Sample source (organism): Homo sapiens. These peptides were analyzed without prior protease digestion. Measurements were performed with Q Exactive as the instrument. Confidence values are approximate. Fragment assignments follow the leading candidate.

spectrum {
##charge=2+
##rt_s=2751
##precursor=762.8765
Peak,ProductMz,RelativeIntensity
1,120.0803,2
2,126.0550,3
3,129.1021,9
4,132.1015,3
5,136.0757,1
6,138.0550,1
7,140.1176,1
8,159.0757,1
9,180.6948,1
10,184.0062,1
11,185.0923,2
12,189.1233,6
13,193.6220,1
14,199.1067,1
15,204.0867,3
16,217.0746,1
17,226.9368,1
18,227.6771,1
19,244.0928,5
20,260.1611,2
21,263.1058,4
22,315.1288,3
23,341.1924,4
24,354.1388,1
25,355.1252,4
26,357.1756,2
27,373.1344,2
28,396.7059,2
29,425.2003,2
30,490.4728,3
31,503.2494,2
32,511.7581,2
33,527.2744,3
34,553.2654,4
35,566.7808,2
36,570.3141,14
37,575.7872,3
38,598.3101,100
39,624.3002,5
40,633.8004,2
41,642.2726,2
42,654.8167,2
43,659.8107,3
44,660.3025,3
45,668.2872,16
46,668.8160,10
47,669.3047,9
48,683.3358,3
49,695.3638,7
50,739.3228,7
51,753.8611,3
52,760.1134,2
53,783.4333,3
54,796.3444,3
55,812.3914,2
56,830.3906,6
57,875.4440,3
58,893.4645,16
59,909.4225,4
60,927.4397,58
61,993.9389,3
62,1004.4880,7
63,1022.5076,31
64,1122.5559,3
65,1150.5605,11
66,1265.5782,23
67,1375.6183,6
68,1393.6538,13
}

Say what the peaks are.
132.10 → y1+
185.09 → b2+
189.12 → y2+
199.11 → internal-PT
244.09 → internal-QD
260.16 → y3+
315.13 → internal-QDA
341.19 → b3+
355.13 → internal-EQD-H2O
357.18 → y4-H2O+
373.13 → internal-EQD
396.71 → b7++
425.20 → internal-PPTE
503.25 → y5+
511.76 → b9++
527.27 → b4+
553.27 → internal-PPTEQ
566.78 → b10-H2O++
570.31 → a5+
575.79 → b10++
598.31 → b5+
624.30 → b11-H2O++
642.27 → internal-PTEQDA
659.81 → b12-H2O++
660.30 → b12-NH3++
668.29 → internal-PPTEQD
668.82 → b12++
695.36 → b6+
830.39 → y8+
875.44 → b8-H2O+
893.46 → b8+
909.42 → y9-H2O+
927.44 → y9+
1004.49 → b9-H2O+
1022.51 → b9+
1150.56 → b10+
1265.58 → b11+
1393.65 → b13+

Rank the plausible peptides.
SPRWAPPTEQDAGL
Probability: 0.99

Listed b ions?
b2, b3, b4, b5, b6, b7, b8, b9, b10, b11, b12 and b13.

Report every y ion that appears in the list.
y1, y2, y3, y5, y8 and y9.

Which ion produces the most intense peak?
m/z 598.3101 is due to b5+, that is, the first 5 residues (SPRWA), charge 1+.